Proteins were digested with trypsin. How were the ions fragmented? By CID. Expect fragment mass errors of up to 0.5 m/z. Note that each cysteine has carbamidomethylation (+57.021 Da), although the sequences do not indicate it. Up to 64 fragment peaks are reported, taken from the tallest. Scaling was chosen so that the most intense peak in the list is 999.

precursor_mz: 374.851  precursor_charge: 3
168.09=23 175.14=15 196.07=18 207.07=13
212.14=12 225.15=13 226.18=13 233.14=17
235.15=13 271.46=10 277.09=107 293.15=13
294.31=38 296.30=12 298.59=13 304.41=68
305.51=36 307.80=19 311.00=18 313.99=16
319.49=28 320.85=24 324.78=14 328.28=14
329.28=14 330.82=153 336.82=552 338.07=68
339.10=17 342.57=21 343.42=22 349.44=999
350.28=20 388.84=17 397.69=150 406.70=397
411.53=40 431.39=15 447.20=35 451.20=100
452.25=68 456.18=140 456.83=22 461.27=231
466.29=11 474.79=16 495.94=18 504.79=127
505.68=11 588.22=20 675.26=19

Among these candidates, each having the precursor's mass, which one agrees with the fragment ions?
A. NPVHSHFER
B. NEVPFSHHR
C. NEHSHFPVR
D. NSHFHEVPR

A

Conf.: high
Fragment matches:
b6^2+	336.82
y6-H2O^2+	397.69
y6^2+	406.70
y7-H2O^2+	447.20
y3	451.20
y7^2+	456.18
y8^2+	504.79
y4	588.22